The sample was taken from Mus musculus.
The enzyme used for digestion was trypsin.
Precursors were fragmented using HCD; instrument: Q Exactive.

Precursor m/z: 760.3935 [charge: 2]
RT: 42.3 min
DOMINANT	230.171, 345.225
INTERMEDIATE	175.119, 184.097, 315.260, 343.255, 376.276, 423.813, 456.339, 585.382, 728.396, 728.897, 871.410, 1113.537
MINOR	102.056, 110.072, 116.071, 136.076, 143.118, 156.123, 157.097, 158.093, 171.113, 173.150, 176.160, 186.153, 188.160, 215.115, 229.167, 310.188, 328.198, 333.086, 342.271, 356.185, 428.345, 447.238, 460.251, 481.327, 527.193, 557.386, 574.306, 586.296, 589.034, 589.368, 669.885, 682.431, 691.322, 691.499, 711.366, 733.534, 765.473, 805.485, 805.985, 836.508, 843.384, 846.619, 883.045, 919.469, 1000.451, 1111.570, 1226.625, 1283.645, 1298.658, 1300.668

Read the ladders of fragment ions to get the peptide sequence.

The precursor ion at m/z 760.3935 carries charge 2+, so its neutral mass is 1518.772 Da.

y ladder, starting at 19.018 for water plus a proton, read from the C-terminus:
y1 175.119: +156.101 = R
y3 345.225: +170.106 = a gap that may be A + V, or G + L/I (this step gives no order)
y4 460.251: +115.026 = D
y6 691.322: +231.071 = a gap that may be A + C(+57.02) (this step gives no order)
Subtract the last y ion from the whole peptide (MH+): 828.46 = residues not identified by this step

Take a proton (1.007) as the start and read the b series from the N-terminus:
b1 343.255: +342.248 = L/I with the terminal +229.16
b2 456.339: +113.084 = L/I
b3 585.382: +129.043 = E
b4 682.431: +97.049 = P

Across the two ladders, b 682.431 to the complement of y 691.322: 147.03 = M(+15.99)

Result: [TMT6plex]-LLEPM[Oxidation][gap 231.071]D[gap 170.106]R, incomplete where a mass is shown. L is written for L/I.

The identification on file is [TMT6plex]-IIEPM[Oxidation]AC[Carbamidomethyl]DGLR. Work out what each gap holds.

The gap of 231.071 is AC[Carbamidomethyl], calculated 231.068.
The gap of 170.106 is GL, calculated 170.106.
The peptide's calculated mass is 1518.774 Da.

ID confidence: confident
Peaks accounted for:
y1	175.119
y3	345.225
y4	460.251
y6	691.322
b1	343.255
b2	456.339
b3	585.382
b4	682.431
y1-17	158.093
y3-17	328.198
y8-64	871.410
y9-64	1000.451
y10-64	1113.537
b5-64	765.473
b6-64	836.508
b8-64	1111.570
a1	315.260
a2	428.345
a3	557.386
precursor-64^2	728.396
C[Carbamidomethyl]DG internal	333.086
imm. E	102.056
whole tag	230.171
precursor-64^2 M+1	728.897